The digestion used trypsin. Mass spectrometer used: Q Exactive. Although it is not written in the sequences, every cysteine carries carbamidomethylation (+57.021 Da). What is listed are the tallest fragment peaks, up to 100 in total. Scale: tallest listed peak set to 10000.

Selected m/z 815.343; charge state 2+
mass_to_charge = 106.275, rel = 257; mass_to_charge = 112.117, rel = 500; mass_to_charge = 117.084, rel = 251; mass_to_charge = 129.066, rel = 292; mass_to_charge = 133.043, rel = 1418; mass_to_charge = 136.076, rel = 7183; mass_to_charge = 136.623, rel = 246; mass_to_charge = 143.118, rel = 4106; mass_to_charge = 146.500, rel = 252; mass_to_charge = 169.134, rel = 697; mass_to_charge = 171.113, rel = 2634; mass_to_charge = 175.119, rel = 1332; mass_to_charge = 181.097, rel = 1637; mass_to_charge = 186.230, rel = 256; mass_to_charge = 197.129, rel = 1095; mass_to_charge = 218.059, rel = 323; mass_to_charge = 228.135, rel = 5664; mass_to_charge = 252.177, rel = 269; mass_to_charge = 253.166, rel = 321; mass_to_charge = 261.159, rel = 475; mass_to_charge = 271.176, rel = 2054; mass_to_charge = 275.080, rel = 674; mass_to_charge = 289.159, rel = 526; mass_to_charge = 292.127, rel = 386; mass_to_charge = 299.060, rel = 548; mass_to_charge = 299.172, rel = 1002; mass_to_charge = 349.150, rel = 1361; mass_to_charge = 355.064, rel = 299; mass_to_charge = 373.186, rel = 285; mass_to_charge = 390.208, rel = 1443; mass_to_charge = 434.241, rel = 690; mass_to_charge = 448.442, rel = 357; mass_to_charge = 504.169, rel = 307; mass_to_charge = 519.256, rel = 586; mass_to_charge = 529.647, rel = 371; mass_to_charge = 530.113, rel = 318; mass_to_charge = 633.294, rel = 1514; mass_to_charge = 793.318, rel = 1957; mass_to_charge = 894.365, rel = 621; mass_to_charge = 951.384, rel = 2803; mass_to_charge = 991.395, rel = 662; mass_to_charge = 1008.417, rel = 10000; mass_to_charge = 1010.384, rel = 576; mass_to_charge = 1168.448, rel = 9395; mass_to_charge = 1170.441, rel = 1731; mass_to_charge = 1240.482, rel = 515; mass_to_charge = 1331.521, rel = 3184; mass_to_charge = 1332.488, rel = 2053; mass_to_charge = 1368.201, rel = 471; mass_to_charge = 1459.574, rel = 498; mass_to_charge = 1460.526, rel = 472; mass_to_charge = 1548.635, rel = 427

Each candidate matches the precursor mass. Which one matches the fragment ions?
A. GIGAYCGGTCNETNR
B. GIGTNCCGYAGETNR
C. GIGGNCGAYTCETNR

Answer: A (GIGAYCGGTCNETNR). Per candidate, the matched b and y ions number 16 for A, 8 for B and 9 for C.

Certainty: almost certain
Matched peaks: y9+ at 1008.42, y10+ at 1168.45, immonium Y at 136.08, b3+ at 228.14, a2+ at 143.12, y11+ at 1331.52, y8+ at 951.38, b2+ at 171.11, a4+ at 271.18, y6+ at 793.32, y5+ at 633.29, y3+ at 390.21, immonium C(cam) at 133.04, y1+ at 175.12, b4+ at 299.17, int CN at 275.08, y9-NH3+ at 991.40, y7+ at 894.37, y4+ at 519.26, y2+ at 289.16, b12+ at 1240.48, y13+ at 1459.57, int GAY at 292.13, int CG at 218.06, int GA at 129.07, y3-NH3+ at 373.19